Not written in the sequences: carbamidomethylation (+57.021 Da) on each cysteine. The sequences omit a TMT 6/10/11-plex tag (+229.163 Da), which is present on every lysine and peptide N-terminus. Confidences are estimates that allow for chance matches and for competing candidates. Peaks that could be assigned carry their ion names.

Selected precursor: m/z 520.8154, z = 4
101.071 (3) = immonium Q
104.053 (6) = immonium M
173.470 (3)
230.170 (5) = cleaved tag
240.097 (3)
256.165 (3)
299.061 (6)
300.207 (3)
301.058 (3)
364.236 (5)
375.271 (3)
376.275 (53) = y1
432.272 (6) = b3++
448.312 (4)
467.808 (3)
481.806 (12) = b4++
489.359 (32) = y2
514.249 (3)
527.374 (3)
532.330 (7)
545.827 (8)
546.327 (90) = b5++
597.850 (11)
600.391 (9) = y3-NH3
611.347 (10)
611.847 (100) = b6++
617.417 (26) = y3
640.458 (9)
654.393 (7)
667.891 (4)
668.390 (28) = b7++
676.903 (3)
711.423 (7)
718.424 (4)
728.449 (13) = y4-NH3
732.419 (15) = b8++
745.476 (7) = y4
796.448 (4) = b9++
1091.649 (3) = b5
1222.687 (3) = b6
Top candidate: EKFVEMIQQIK
Assignment confidence: secure
Mods: only the fixed ones; Formula: C87[13C]12H165N18[15N]3O24S; Error: -2.2 ppm; Bond coverage: 8 of 10; From protein: T-complex protein 1 subunit epsilon (CTHT_0044220, G0S918); Organism: Chaetomium thermophilum

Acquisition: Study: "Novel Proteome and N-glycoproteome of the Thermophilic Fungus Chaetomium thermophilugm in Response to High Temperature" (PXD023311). The sample material stems from Thermochaetoides thermophila. Sample details: strain: CGMCC 3.17990; material: mycelium; medium: CCM medium; time: 3 days growth; temperature: 30, 50 and 55 °C mixed in one TMT set; fraction: 3. Peptides were produced with trypsin as the protease. The mass spectrometer used was Q Exactive Plus, with HCD as the fragmentation method.